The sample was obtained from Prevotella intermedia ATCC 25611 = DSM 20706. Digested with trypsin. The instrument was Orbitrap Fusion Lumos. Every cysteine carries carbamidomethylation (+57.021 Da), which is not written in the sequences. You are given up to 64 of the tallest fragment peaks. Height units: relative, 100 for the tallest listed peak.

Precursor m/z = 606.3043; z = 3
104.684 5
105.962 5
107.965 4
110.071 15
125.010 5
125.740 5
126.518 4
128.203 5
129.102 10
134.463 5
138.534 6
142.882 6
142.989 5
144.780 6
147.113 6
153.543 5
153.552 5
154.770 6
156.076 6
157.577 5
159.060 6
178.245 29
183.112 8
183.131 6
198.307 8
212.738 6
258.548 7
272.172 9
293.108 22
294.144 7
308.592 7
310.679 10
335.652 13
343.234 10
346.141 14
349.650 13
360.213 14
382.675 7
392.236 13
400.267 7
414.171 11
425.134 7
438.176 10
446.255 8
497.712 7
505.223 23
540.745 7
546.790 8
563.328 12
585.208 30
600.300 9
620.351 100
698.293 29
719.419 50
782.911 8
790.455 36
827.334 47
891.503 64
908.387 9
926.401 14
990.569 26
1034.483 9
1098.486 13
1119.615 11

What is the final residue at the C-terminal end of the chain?
Arginine, R.

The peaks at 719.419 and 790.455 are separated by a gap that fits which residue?
The peaks are 71.036 apart, matching alanine (A) with residue mass 71.037.

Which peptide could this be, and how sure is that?
#1 HN[+0.9840]GQM[+15.9949]LEVTAVGYKPR, 98%

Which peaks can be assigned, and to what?
620.35 y5, 891.50 y8, 719.42 y6, 827.33 b7, 790.46 y7, 585.21 b5, 698.29 b6, 990.57 y9, 505.22 b9-H2O++, 293.11 b5++, 110.07 H immonium, 360.21 y6++, 926.40 b8, 349.65 b6++, 1098.49 b10, 563.33 y4, 1119.62 y10, 414.17 b7++, 438.18 b4, 310.68 y5++, 600.30 precursor-H2O+++, 272.17 y2, 1034.48 b10-CH4SO, 908.39 b8-H2O, 446.26 y8++, 782.91 y14++, 540.75 b10-H2O++, 400.27 y3

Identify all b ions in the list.
b4, b5, b6, b7, b8 and b10.

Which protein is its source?
Carboxypeptidase-like regulatory domain-containing protein (PIOMA14_II_0683, A0A0S3UP14), residues 75 to 90; the same sequence is also encoded elsewhere (other genes: 13).